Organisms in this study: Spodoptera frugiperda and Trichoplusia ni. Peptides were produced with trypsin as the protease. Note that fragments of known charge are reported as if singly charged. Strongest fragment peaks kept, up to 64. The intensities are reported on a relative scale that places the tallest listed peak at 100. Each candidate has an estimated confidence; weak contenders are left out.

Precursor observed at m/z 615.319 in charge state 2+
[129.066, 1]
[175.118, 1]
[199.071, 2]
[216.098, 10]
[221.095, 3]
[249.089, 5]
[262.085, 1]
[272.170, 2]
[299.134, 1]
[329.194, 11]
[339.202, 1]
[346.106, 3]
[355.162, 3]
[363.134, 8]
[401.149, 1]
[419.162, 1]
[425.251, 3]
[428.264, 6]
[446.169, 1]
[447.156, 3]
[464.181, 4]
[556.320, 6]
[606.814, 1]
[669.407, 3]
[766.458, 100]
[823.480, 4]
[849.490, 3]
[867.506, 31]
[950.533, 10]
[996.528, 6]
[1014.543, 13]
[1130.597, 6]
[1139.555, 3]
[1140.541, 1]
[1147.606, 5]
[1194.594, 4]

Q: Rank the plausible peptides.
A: TNM[+15.9949]TPLQVGPR
Conf.: almost certain

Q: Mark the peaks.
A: y1 = 175.118 | b2-NH3 = 199.071 | b2 = 216.098 | internal M[+15.9949]T-CO = 221.095 | internal M[+15.9949]T = 249.089 | internal NM[+15.9949] = 262.085 | y2 = 272.170 | b3-CH4SO = 299.134 | y3 = 329.194 | internal PLQ = 339.202 | b3-NH3 = 346.106 | b3 = 363.134 | y8-H2O++ = 425.251 | y4 = 428.264 | b4-H2O = 446.169 | b4-NH3 = 447.156 | b4 = 464.181 | y5 = 556.320 | y6 = 669.407 | y7 = 766.458 | y8-H2O = 849.490 | y8 = 867.506 | y9-H2O = 996.528 | y9 = 1014.543

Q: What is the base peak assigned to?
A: That's y7 at m/z 766.458, in other words the last 7 residues (PLQVGPR), charge 1+.

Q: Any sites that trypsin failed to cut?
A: Missed cleavages: none.